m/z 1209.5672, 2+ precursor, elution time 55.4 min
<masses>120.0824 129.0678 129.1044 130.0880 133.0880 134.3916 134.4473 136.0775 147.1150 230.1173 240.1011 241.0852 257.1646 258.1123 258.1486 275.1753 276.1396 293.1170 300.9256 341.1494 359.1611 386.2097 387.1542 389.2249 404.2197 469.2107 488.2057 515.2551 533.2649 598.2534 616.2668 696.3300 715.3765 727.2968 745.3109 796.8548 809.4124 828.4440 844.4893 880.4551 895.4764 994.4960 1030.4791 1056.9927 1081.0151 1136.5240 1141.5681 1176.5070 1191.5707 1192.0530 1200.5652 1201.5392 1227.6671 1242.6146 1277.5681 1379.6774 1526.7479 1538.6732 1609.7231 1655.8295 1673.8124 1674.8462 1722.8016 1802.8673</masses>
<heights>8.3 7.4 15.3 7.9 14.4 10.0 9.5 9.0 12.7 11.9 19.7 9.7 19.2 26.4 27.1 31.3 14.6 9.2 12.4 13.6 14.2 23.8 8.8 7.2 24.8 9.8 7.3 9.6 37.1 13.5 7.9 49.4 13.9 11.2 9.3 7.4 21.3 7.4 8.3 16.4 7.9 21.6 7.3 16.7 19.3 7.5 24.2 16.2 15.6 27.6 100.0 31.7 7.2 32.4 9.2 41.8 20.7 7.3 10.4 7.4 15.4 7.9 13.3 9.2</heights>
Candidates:
1. EQTQEEFFHTFNALYEEQK (prob. 99%)
Modifications: none | Formula: C109H152N26O37 | Calculated monoisotopic mass: 2417.0812 Da | Mass error: +16.0 ppm | Matched intensity: 79% | Backbone bonds with an ion: 16 of 18 | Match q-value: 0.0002 | Source protein: Chromosomal replication initiator protein DnaA (dnaA, A0A1D2KLJ2) | Location: 223-241 | Observed mass: 2417.120 Da
Labelled peaks: prec-H2O(2+) (1200.5652); y5 (696.3300); y11 (1379.6774); y4 (533.2649); y10 (1242.6146); y2 (275.1753); y2-NH3 (258.1486); b2 (258.1123); y3 (404.2197); y9 (1141.5681); y3-H2O (386.2097); y8 (994.4960); y6 (809.4124); y12 (1526.7479); b2-H2O (240.1011); y17(2+) (1081.0151); y2-H2O (257.1646); y7 (880.4551); b9 (1176.5070); y13 (1673.8124); y1-H2O (129.1044); b3 (359.1611); b3-H2O (341.1494); b5-H2O (598.2534); b14 (1722.8016); y1 (147.1150); a2 (230.1173); b6-H2O (727.2968); b13 (1609.7231); b4-H2O (469.2107); b2-NH3 (241.0852); y4-H2O (515.2551); b6 (745.3109); y14 (1802.8673); int YE (293.1170); b10 (1277.5681); Y immonium (136.0775); int QEE (387.1542); F immonium (120.0824); b5 (616.2668); y1-NH3 (130.0880); y18-NH3(2+) (1136.5240); b13-NH3(2+) (796.8548); b12 (1538.6732); int TQEE (488.2057); y16(2+) (1030.4791)

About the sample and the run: The sample: material: bacterial cells; medium: meat simulation medium; time: exponential growth phase. For digestion, trypsin was used. The peptide ions were fragmented by HCD; the mass spectrometer was Q Exactive HF-X.